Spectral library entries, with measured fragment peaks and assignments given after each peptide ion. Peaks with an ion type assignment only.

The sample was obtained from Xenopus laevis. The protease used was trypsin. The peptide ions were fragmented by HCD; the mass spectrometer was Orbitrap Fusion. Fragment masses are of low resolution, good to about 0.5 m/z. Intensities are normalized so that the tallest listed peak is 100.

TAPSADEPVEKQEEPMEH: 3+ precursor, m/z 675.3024
145.02 65 a2
155.96 67 y1
173.06 23 b2
267.06 13 y2-H2O
284.97 22 y2
513.10 54 y4
578.58 11 y9²⁺
618.15 100 y16³⁺ or b12-H2O²⁺
741.40 17 y12²⁺
799.21 11 y13²⁺
834.52 37 y14²⁺
878.04 63 y15²⁺
882.23 18 y7-NH3
926.55 39 y16²⁺
1156.45 10 y9
1352.52 11 y11
1353.52 10 y11 M+1
Certainty: firm

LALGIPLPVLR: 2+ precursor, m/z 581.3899
174.97 6 y1
185.03 14 b2
271.17 2 y2-NH3
288.04 2 y2
327.23 9 a4
347.57 5 y6²⁺
355.21 22 b4
356.16 5 b4 M+1
440.15 8 a5
467.25 4 y4-NH3
484.27 9 y4
485.35 4 y4 M+1
678.38 3 b7
694.36 100 y6
695.37 53 y6 M+1
807.36 6 y7
808.49 3 y7 M+1
864.44 20 y8
865.51 11 y8 M+1
977.50 5 y9
1048.65 2 y10
Certainty: firm

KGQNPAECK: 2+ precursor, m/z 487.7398
129.10 100 y1-H2O
147.02 79 y1
186.09 25 b2
250.00 86 y2
297.07 21 b3-NH3
395.09 42 y7²⁺
428.04 26 b4
529.19 13 y5-H2O
547.19 87 y5
548.19 23 y5 M+1
596.12 9 b6
661.16 27 y6
662.28 9 y6 M+1
708.29 14 b7-NH3
725.36 42 b7
726.21 21 b7 M+1
772.22 13 y7-NH3
789.25 12 y7
846.19 90 y8
Certainty: firm